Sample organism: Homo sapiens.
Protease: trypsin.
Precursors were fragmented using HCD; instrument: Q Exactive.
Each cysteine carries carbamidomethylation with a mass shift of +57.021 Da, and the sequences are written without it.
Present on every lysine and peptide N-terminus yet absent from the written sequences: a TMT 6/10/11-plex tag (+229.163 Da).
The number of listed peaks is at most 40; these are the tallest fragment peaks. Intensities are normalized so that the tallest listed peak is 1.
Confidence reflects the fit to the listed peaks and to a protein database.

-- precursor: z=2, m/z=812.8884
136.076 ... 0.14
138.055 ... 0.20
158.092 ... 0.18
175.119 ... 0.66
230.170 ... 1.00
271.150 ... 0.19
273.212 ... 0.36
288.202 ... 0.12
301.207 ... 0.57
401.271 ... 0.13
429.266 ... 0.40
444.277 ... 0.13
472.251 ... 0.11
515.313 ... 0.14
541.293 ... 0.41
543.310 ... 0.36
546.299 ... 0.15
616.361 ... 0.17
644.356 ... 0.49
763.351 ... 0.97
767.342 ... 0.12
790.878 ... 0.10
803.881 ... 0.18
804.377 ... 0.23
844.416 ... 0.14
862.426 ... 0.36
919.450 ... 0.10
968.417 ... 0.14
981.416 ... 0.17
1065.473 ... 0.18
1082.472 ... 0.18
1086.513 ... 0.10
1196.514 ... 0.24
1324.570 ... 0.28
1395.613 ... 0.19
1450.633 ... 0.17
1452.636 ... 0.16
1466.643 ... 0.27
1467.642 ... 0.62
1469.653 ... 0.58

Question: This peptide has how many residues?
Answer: Residue count: 12.

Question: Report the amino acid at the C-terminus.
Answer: R (arginine).

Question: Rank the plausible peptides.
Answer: AQNTW(+31.99)GCGNSLR, probability 0.90

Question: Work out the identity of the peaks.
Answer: 175.119 y1; 288.202 y2; 546.299 y5; 763.351 y7; 981.416 y8; 1082.472 y9; 1196.514 y10; 1324.570 y11; 301.207 b1; 429.266 b2; 543.310 b3; 644.356 b4; 862.426 b5; 919.450 b6; 158.092 y1-NH3; 472.251 y4-NH3; 844.416 b5-H2O; 273.212 a1; 401.271 a2; 515.313 a3; 616.361 a4; 803.881 precursor-H2O++; 804.377 precursor-NH3++; 230.170 whole tag

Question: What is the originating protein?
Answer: Prelamin-A/C (LMNA, P02545), residues 516 to 527.

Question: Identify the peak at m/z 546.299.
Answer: m/z: 546.299 | Ion: y5 | Description: the last 5 residues (GNSLR), charge 1+

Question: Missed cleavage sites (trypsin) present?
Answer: Zero missed sites.